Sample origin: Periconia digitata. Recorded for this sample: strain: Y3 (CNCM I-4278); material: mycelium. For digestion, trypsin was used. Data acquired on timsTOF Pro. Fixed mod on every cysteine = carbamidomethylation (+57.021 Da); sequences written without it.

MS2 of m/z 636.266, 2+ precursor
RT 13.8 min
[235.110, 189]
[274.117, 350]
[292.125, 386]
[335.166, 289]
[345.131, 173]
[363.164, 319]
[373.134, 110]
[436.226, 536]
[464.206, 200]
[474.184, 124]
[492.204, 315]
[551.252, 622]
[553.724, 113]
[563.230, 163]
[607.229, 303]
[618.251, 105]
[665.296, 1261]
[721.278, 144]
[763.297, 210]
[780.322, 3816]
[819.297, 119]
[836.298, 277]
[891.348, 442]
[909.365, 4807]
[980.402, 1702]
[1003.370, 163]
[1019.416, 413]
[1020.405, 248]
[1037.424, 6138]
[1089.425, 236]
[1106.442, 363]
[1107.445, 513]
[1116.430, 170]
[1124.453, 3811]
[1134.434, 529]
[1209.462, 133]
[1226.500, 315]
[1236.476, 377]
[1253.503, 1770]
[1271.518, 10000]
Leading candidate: FSGAEDNDFNR
Probability correct: 0.99
Mods: none | Elemental formula: C53H74N16O21 | Explained intensity: 88% | Backbone bonds with an ion: 8 of 10 | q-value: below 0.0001 | Source protein: Cytochrome c oxidase subunit (PDIGIT_LOCUS8913, A0A9W4XWD4)
Labelled peaks:
235.110 b2
274.117 b3-H2O
292.125 b3
363.164 b4
373.134 internal GAED
436.226 y3
492.204 b5
551.252 y4
553.724 y10-H2O^2
607.229 b6
665.296 y5
721.278 b7
763.297 y6-NH3
780.322 y6
836.298 b8
891.348 y7-H2O
909.365 y7
980.402 y8
1019.416 y9-H2O
1020.405 y9-NH3
1037.424 y9
1106.442 y10-H2O
1107.445 y10-NH3
1124.453 y10
1271.518 precursor